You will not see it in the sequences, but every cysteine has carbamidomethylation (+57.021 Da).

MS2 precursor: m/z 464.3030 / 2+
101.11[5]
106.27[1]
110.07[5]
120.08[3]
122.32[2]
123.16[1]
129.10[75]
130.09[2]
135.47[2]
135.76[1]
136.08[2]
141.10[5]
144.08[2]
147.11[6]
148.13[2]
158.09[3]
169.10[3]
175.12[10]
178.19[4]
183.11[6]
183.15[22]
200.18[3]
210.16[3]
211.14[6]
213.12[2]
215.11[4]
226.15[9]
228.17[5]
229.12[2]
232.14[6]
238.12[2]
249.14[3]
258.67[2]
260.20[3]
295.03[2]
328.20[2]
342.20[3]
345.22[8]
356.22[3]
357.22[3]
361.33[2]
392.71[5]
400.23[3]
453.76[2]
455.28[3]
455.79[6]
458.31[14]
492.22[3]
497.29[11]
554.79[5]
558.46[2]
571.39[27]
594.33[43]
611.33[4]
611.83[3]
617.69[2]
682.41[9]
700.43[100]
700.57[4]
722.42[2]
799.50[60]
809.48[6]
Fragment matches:
175.12 → y1
232.14 → y2
345.22 → y3
458.31 → y4
571.39 → y5
700.43 → y6
799.50 → y7
228.17 → b2
158.09 → y1-NH3
215.11 → y2-NH3
328.20 → y3-NH3
210.16 → b2-H2O
211.14 → b2-NH3
101.11 → a1
200.18 → a2
455.79 → p-NH3^2+
229.12 → int. VE
342.20 → int. VEI
356.22 → int. EII
455.28 → int. VEII
Rank 1: KVEIIIGR (prob. 99%)
Mods: none | Theoretical neutral mass: 926.5913 Da | Error: +0.2 ppm | Matched intensity: 50% | Backbone bonds with an ion: 7 of 7

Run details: Recorded for this sample: material: cells. The protease here was trypsin. Spectrometer: Orbitrap Fusion Lumos.